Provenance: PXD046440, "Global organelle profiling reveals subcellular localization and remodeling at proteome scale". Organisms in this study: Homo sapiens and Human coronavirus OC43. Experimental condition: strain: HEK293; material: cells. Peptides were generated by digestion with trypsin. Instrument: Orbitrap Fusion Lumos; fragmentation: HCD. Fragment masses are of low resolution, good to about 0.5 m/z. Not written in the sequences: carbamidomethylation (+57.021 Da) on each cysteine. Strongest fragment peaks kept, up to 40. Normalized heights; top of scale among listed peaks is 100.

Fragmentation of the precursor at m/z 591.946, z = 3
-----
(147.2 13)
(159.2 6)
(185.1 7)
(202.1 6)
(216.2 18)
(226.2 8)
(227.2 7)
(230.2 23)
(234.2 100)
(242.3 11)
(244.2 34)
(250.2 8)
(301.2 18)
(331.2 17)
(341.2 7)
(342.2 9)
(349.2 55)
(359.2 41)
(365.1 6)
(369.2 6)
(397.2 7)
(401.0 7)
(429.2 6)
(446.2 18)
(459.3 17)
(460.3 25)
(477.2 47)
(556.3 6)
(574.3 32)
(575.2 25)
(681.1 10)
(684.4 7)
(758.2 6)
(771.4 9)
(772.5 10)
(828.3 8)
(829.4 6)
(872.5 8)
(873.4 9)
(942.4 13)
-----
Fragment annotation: 230.2 = b2, 301.2 = b3, 147.2 = y1, 242.3 = y2-H2O, 681.1 = y13++, 771.4 = y7, 872.5 = y8, 684.4 = y6, 202.1 = a2, 758.2 = b15++
Peptide matches:
1. DNALSASNETSSAEHLK, strong, 90%
Mods: none | Calculated monoisotopic mass: 1772.8177 Da | Share of listed intensity explained: 16% | Bond coverage: 8 of 16 | Protein: Unconventional myosin-IXa (MYO9A, B2RTY4) | Location: 1371-1387 | Measured neutral mass: 1772.816 Da | Order not shown by the fragments: D1-N2, S5-E9, S12-H15